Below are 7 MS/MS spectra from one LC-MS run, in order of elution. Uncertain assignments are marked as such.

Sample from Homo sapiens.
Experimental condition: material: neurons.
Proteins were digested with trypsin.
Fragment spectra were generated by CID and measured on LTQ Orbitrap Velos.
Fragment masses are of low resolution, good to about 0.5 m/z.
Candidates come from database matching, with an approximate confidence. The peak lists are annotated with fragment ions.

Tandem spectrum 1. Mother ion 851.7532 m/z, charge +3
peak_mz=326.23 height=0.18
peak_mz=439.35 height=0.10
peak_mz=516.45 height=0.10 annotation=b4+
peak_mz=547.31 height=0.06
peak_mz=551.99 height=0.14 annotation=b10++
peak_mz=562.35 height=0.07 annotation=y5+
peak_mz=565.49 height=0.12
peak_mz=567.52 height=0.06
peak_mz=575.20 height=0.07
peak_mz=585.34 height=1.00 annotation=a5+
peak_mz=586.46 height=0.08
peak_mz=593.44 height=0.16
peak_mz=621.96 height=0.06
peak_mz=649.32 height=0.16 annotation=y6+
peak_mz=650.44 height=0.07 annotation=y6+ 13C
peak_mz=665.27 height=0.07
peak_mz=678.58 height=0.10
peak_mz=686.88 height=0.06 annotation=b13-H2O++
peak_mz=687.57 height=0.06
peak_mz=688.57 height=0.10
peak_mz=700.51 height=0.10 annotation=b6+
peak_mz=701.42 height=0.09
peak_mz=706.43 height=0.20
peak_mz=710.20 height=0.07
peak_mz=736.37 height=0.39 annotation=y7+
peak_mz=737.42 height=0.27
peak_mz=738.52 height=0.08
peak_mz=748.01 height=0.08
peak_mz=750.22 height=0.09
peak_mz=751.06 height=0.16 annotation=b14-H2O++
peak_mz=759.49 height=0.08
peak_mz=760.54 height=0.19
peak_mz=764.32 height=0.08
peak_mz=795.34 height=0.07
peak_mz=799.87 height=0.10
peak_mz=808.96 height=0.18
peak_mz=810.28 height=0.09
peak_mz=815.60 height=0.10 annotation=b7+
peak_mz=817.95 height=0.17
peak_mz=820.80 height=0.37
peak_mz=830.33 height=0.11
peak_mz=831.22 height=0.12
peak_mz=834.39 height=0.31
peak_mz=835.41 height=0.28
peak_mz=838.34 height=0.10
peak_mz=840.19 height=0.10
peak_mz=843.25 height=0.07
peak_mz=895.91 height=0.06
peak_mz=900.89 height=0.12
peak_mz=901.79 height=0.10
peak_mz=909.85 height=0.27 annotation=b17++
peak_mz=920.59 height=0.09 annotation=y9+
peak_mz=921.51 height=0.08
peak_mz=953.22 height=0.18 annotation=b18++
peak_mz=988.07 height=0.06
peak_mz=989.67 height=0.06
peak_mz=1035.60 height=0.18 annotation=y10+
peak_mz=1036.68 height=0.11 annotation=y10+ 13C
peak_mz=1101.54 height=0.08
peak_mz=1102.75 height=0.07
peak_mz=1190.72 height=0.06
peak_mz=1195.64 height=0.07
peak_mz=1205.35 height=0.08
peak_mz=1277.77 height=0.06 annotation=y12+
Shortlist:
1) VLFRPSDTAN(deam)SSNQDALSSNTSLK: uncertain
2) VLFRPSDTANSSN(deam)QDALSSNTSLK: outside chance
3) VLFRPSDTANSSNQ(deam)DALSSNTSLK: outside chance

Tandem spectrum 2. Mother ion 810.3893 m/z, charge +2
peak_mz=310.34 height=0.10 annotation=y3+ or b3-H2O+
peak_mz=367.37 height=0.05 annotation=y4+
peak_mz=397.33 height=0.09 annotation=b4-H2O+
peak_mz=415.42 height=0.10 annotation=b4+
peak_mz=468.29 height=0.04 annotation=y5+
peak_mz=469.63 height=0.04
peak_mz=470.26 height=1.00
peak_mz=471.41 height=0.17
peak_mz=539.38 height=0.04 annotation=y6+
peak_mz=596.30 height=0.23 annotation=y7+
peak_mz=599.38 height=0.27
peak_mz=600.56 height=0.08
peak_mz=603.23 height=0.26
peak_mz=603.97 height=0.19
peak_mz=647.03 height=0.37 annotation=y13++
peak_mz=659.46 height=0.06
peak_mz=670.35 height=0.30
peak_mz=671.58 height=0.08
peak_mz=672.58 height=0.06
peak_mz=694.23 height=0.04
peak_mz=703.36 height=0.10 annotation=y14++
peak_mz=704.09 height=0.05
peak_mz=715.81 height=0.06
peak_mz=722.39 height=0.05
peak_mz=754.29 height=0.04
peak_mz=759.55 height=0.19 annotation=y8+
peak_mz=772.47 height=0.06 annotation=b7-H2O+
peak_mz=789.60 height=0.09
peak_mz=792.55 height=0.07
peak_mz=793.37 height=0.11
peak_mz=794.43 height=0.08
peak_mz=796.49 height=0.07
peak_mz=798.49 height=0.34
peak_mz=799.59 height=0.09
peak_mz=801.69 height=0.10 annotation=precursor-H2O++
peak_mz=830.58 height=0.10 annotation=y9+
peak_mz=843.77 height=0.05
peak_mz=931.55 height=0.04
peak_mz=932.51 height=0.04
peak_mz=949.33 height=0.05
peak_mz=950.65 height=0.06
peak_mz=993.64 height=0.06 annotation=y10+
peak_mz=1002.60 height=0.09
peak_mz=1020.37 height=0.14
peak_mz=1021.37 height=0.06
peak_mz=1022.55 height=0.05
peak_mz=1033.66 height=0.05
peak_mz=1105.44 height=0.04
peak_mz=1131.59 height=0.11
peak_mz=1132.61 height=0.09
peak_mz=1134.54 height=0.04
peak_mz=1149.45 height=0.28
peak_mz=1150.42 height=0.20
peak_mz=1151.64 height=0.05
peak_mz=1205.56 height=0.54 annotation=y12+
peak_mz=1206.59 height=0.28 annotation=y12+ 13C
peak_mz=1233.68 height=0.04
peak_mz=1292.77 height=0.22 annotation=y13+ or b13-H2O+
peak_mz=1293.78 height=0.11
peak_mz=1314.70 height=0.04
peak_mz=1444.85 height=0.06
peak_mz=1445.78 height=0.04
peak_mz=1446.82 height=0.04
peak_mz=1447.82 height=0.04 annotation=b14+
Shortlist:
1) LTISPDYAYGATGHPG: secure
Termini: one end was not made by the enzyme
Order not shown by the fragments: L1-T2, P5-D6, G13-H14, P15-G16

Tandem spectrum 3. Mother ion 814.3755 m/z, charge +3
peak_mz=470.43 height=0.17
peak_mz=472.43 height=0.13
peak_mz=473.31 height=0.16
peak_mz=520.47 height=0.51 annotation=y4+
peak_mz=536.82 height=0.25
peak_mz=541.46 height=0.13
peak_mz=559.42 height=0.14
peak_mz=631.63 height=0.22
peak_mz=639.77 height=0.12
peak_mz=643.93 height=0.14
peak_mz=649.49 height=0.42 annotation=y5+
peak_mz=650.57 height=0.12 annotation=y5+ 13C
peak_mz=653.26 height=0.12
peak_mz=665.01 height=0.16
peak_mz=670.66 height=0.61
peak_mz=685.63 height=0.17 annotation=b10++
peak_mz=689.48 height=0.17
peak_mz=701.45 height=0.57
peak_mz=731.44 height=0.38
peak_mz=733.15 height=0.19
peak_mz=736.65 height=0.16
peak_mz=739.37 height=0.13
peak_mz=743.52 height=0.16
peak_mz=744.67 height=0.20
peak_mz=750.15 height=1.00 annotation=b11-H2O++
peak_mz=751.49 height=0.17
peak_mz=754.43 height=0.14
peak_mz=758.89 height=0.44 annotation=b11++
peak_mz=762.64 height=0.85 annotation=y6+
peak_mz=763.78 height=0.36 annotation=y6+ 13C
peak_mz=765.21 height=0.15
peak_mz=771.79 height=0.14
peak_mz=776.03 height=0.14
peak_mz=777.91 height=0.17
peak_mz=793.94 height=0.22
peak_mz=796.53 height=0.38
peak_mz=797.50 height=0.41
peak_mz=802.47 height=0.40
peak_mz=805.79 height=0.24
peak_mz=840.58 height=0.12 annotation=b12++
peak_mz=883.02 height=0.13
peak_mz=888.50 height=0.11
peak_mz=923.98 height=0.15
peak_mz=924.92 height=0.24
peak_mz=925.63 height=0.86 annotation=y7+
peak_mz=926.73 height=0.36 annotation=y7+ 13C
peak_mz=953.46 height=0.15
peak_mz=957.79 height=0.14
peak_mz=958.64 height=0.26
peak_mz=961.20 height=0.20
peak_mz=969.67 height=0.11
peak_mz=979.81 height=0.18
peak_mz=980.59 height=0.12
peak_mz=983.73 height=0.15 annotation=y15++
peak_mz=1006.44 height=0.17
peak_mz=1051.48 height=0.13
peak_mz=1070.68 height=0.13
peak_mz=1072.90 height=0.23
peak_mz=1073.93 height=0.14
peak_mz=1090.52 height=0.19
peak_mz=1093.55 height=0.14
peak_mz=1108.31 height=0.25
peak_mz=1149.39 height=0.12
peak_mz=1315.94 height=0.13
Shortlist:
1) EQW(diox)TKYEEENFYLEPYLK: outside chance

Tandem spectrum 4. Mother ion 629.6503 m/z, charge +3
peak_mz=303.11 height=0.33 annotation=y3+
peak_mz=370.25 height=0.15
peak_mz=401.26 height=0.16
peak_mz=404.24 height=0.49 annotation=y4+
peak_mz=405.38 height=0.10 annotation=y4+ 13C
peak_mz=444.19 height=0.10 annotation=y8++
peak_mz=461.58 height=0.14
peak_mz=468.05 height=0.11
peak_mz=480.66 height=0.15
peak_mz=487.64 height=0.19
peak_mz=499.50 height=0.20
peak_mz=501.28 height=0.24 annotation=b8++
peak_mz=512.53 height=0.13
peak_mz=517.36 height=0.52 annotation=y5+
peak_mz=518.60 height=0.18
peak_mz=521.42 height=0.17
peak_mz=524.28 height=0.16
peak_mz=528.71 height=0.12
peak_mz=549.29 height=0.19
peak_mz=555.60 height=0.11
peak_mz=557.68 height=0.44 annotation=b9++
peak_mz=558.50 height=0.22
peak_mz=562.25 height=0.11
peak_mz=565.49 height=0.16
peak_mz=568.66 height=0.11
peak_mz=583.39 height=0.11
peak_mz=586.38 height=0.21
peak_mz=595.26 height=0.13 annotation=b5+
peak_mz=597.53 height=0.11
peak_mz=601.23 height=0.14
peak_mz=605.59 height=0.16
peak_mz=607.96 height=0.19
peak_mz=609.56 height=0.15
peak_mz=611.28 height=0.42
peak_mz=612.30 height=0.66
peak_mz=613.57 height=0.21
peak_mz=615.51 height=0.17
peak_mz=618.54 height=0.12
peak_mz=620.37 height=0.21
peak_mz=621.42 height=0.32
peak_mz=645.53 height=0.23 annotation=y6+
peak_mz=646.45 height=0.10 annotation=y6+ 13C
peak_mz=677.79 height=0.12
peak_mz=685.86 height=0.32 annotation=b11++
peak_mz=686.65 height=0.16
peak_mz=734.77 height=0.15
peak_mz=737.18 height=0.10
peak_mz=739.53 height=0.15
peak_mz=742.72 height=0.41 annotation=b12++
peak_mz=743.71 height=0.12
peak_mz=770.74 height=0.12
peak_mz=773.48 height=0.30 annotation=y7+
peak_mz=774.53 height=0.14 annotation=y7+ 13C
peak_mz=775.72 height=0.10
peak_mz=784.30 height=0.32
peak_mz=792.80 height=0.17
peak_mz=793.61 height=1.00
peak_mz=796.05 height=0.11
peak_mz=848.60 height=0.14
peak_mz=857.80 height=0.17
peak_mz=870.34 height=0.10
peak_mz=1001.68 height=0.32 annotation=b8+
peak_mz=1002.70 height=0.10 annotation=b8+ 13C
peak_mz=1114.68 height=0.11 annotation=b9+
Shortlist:
1) HTNEIQDYLQQLTGAR: probable
Termini: one end was not made by the enzyme
Order not shown by the fragments: H1-I5, Q6-Y8, G14-R16

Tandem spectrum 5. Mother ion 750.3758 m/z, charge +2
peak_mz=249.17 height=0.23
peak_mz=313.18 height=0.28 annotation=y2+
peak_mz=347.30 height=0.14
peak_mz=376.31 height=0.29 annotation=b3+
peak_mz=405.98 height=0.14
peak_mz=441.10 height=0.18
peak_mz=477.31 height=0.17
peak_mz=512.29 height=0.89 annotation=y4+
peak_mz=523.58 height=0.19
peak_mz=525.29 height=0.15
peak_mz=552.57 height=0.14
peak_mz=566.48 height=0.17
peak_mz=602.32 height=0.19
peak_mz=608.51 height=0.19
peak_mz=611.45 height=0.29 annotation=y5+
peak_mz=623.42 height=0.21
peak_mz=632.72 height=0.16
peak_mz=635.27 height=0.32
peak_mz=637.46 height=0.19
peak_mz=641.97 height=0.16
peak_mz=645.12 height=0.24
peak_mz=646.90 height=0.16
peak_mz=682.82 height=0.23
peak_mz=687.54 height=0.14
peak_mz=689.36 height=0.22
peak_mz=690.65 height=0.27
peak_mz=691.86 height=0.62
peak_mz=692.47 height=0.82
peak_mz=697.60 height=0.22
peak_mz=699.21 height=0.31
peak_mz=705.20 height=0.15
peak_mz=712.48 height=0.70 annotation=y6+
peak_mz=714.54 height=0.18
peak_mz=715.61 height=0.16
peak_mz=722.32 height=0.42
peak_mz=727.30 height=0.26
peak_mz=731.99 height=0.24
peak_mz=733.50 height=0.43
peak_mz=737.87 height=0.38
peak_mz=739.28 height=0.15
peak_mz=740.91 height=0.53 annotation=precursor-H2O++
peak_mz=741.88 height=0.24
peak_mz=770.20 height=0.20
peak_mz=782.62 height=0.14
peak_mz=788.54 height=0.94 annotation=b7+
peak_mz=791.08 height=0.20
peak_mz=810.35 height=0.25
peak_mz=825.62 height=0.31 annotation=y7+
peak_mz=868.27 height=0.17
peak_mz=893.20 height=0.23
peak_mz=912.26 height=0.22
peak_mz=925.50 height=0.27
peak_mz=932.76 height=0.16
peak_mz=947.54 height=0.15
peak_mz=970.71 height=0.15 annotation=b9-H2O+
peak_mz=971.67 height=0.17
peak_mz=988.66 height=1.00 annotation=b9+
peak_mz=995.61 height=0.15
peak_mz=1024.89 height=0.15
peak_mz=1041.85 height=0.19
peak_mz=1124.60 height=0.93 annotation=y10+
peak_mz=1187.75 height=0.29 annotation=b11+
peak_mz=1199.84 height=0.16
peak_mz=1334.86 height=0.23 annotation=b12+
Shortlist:
1) YLVPSDITVAQFM(ox): secure
Termini: one end was not made by the enzyme
Order not shown by the fragments: Y1-V3, P4-D6, A10-Q11

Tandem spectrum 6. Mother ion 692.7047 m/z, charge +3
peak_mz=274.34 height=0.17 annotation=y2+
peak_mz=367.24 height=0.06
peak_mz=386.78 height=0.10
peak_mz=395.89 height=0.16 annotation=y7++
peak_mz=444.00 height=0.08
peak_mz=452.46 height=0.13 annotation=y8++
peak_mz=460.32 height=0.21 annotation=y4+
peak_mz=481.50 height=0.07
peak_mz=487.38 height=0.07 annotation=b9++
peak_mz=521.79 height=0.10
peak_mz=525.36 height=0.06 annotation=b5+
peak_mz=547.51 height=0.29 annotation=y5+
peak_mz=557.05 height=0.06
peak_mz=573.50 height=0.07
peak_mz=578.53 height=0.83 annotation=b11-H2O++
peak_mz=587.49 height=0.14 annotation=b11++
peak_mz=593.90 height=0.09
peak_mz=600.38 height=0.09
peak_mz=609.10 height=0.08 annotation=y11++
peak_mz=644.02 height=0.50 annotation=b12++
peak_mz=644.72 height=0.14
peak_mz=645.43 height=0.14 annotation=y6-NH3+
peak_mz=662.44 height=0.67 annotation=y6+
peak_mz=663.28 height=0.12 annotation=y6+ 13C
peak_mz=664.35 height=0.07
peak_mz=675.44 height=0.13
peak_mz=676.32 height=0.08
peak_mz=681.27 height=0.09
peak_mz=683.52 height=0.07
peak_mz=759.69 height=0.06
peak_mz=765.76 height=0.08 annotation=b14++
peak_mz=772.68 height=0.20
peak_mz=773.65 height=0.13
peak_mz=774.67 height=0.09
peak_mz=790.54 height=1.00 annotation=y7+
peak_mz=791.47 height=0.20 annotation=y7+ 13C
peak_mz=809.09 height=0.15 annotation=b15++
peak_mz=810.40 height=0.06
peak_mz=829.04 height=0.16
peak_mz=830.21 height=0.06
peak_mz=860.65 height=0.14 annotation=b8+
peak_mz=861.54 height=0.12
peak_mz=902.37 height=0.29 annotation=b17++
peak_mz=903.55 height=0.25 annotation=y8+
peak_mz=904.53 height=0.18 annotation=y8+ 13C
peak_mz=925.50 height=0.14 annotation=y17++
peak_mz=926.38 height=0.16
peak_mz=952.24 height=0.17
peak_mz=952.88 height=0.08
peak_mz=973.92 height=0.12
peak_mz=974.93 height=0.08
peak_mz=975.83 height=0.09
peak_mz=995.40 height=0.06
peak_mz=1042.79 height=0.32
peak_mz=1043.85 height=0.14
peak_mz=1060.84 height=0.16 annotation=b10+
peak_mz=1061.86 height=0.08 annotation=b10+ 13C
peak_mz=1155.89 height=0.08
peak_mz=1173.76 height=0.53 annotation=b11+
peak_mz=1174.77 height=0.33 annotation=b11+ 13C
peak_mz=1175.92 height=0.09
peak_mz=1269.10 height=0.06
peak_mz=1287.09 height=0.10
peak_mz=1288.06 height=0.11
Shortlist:
1) LIGIQDGYLSLLQDSGEVR: secure
Termini: one end was not made by the enzyme
Order not shown by the fragments: G3-Q5, D6-Y8, G16-E17, V18-R19

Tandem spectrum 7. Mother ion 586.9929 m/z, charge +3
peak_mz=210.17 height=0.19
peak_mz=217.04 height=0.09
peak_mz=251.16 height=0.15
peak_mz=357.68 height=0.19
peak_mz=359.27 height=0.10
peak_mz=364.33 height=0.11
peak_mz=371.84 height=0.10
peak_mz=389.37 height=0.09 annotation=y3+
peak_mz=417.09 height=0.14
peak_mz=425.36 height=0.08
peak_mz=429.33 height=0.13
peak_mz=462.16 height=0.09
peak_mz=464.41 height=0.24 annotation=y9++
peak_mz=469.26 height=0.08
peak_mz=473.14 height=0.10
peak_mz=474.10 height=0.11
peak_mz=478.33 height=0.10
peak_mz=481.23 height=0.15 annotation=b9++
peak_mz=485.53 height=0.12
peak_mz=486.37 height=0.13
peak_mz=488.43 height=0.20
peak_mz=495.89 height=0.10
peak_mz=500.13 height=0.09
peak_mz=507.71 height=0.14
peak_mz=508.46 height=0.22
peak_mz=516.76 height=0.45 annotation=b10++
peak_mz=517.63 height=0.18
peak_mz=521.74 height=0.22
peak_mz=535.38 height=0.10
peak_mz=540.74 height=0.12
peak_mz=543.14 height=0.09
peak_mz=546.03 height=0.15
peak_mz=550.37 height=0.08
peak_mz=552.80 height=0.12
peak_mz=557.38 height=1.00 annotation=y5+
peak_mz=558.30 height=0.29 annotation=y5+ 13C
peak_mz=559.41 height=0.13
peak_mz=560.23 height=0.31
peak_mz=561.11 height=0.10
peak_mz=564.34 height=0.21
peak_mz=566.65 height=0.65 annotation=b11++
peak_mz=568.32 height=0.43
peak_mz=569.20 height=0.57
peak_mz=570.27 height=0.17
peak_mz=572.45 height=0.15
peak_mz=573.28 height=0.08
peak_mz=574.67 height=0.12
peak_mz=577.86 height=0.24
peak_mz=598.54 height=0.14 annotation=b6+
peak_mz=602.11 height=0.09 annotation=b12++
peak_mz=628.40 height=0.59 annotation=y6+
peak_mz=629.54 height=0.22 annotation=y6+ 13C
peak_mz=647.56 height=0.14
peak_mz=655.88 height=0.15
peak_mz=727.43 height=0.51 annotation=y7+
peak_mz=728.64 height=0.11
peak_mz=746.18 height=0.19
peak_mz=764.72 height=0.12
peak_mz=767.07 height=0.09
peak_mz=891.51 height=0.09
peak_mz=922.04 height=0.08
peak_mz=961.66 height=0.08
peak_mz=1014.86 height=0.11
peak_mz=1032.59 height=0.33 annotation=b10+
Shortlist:
1) LTAAQLFSEAVAPAIEK: secure
Termini: one end was not made by the enzyme
Order not shown by the fragments: L1-L6, F7-S8, P13-A14, I15-K17